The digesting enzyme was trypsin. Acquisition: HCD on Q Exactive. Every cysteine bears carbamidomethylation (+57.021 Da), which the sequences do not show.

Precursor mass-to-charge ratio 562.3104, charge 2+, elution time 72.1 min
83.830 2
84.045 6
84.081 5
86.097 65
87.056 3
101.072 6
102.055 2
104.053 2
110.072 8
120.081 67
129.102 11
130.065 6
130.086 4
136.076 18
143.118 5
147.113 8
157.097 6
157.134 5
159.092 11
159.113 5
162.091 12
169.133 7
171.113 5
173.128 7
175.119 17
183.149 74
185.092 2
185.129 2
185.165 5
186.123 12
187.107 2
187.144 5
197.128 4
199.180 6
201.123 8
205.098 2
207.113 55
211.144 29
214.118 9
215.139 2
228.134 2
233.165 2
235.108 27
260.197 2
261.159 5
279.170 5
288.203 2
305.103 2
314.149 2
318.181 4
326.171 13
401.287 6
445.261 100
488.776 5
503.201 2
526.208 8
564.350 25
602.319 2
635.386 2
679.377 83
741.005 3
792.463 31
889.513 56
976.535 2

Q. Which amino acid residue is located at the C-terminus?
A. Arginine, written R.

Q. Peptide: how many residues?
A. It has 9 residues.

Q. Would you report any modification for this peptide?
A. No modification to report.

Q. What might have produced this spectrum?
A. FSPIDYLLR, 0.99

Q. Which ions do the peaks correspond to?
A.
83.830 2 ?
84.045 6 ?
84.081 5 ?
86.097 65 L/I immonium
87.056 3 ?
101.072 6 ?
102.055 2 ?
104.053 2 ?
110.072 8 ?
120.081 67 F immonium
129.102 11 ?
130.065 6 ?
130.086 4 ?
136.076 18 Y immonium
143.118 5 ?
147.113 8 ?
157.097 6 SP-CO internal
157.134 5 ?
159.092 11 ?
159.113 5 ?
162.091 12 ?
169.133 7 ?
171.113 5 ?
173.128 7 ?
175.119 17 y1
183.149 74 PI-CO internal
185.092 2 SP internal
185.129 2 ?
185.165 5 ?
186.123 12 ?
187.107 2 ?
187.144 5 ?
197.128 4 ?
199.180 6 ?
201.123 8 ?
205.098 2 ?
207.113 55 a2
211.144 29 PI internal
214.118 9 ?
215.139 2 ?
228.134 2 ?
233.165 2 ?
235.108 27 b2
260.197 2 ?
261.159 5 ?
279.170 5 ?
288.203 2 y2
305.103 2 ?
314.149 2 b3-H2O
318.181 4 ?
326.171 13 PID internal
401.287 6 y3
445.261 100 y7++
488.776 5 y8++
503.201 2 ?
526.208 8 ?
564.350 25 y4
602.319 2 PIDYL internal
635.386 2 ?
679.377 83 y5
741.005 3 ?
792.463 31 y6
889.513 56 y7
976.535 2 ?

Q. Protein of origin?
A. Apolipophorin (PSYICH_LOCUS3168, A0A9P0CET2), residues 2769 to 2777.

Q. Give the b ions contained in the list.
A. b2.

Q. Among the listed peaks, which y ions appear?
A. y1, y2, y3, y4, y5, y6, y7 and y8.